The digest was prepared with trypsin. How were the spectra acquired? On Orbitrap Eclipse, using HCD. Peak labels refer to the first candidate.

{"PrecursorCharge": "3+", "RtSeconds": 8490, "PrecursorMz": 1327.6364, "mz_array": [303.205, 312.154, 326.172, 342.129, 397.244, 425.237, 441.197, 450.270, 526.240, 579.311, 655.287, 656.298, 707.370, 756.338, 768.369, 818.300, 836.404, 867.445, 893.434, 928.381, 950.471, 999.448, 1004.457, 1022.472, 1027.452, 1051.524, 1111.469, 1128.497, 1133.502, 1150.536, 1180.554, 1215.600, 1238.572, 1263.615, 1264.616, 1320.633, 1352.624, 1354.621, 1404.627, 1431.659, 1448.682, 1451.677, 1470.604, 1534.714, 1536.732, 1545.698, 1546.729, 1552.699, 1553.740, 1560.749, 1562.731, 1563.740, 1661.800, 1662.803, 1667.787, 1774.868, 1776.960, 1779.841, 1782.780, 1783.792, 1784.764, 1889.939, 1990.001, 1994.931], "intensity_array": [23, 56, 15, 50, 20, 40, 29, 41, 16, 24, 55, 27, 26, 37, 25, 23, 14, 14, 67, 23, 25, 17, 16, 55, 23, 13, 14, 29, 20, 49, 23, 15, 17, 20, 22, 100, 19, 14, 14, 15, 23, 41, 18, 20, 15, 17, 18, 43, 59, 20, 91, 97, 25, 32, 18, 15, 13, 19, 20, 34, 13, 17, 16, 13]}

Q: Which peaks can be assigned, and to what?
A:
  303.205 y3
  450.270 y4
  579.311 y5
  707.370 y6
  836.404 y7
  893.434 y8
  1022.472 y9
  1150.536 y10
  1263.615 y11
  1320.633 y12
  1448.682 y13
  1562.731 y14
  1661.800 y15
  1774.868 y16
  1889.939 y17
  312.154 b3
  425.237 b4
  950.471 b8
  1051.524 b9
  1180.554 b10
  1352.624 b12
  1451.677 b13
  1552.699 b14
  1004.457 y9-H2O
  1133.502 y10-NH3
  1431.659 y13-NH3
  1545.698 y14-NH3
  1534.714 b14-H2O
  397.244 a4
  326.172 DPI internal
  342.129 PDE internal
  441.197 PDEV internal
  526.240 PWNQ internal
  655.287 PDEVVD internal
  1264.616 y11 isotope
  1563.740 y14 isotope
  1662.803 y15 isotope

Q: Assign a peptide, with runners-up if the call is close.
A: VDPIPWNQTEGDVTPDEVVDLVNQGLQEGEQEFGVK
Reliability: 99%

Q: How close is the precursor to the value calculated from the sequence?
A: Theory gives m/z 1327.6394; the error is then -2.3 ppm.

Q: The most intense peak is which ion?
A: The peak at m/z 1320.633 comes from y12, that is, the last 12 residues (GLQEGEQEFGVK), charge 1+.

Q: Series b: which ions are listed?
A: b3, b4, b8, b9, b10, b12, b13 and b14.